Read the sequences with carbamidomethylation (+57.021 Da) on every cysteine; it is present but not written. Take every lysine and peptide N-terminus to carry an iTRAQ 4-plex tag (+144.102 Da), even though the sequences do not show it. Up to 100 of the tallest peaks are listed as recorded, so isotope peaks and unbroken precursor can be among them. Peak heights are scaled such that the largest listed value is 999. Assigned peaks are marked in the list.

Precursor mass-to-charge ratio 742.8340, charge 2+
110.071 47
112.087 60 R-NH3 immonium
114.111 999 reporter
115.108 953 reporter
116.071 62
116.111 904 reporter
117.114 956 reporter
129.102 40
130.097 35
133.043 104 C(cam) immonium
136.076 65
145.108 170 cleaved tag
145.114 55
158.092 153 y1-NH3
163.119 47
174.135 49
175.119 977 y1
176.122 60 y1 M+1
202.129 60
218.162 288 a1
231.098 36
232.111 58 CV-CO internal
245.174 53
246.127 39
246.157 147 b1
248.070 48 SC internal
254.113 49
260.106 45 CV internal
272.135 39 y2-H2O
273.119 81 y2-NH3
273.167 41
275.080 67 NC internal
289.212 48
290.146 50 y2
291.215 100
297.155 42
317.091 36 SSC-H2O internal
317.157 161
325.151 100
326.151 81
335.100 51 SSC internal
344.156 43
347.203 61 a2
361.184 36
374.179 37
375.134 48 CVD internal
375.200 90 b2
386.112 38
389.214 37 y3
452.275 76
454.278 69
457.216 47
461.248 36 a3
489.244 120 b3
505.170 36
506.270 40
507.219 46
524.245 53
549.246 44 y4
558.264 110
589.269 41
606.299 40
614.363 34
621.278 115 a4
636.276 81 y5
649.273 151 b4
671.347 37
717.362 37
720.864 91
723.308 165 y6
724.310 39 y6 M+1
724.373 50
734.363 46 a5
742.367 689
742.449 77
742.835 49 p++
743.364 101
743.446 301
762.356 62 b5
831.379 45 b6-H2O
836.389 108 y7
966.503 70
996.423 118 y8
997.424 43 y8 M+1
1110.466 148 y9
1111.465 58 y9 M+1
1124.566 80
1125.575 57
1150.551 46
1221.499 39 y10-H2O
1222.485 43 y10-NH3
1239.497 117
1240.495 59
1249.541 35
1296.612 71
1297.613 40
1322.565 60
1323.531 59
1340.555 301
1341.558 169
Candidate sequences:
1. TENCLSSCVDR (firm)
Modifications: only the fixed ones
Calculated mass: 1483.6517 Da
Error: +1.2 ppm
Matched intensity: 64%
Cleavages seen: 10 of 10
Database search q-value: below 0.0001
Neutral mass: 1483.653 Da
Residues the ladder does not order: none

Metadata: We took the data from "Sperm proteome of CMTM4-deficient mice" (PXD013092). Organism of origin: Mus musculus. Cleaved with trypsin. Tandem mass spectra were obtained on Q Exactive.